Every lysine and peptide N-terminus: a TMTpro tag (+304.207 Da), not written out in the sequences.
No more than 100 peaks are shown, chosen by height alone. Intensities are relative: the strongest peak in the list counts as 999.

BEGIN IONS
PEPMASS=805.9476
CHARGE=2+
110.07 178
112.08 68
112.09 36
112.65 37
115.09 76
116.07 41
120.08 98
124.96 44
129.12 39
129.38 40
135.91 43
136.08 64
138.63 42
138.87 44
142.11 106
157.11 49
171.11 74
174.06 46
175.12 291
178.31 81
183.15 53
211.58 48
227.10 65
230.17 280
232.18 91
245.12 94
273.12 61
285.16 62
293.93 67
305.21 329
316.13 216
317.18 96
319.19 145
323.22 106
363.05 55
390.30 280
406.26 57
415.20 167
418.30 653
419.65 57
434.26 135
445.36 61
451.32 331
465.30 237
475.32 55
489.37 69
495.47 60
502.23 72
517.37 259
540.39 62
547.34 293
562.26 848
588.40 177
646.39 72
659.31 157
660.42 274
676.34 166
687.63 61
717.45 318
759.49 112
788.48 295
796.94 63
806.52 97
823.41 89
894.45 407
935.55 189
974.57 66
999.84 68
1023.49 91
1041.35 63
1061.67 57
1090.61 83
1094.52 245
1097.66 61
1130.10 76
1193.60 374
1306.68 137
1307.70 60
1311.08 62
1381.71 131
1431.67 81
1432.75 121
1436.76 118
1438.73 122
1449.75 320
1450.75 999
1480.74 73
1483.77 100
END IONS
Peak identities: 175.12 y1, 676.34 y5, 823.41 y6, 894.45 y7, 1023.49 y8, 1094.52 y9, 1193.60 y10, 418.30 b1, 517.37 b2, 588.40 b3, 717.45 b4, 788.48 b5, 935.55 b6, 1436.76 b10, 157.11 y1-18, 245.12 y2-17, 562.26 y4-17, 659.31 y5-17, 390.30 a1, 489.37 a2, 796.94 prec-18^2, 171.11 int VA, 316.13 int PW[Dioxidation], 415.20 int PW[Dioxidation]V, 502.23 int PW[Dioxidation]VS, 112.09 immonium R-17, 120.08 immonium F, 305.21 intact tag
Match: LVAEAFPW[Dioxidation]VSR (confidence 0.85)
Mods: dioxidation on W8
Molecular formula: C69[13C]7H116N16[15N]2O20
Monoisotopic mass: 1609.8789 Da
Error: +1.1 ppm
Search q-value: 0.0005
Protein: Molybdenum cofactor sulfurase (Mocos, Q14CH1)
Protein positions: 126-136
Order taken from the database: P7-S10

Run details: Biological source: Mus musculus. Sample conditions: strain: C57BL/6J; genotype: wild type; mixed in run: ages 6, 15, 24 and 30 months. Enzyme used for proteolysis: trypsin. For these measurements the instrument was Orbitrap Fusion Lumos.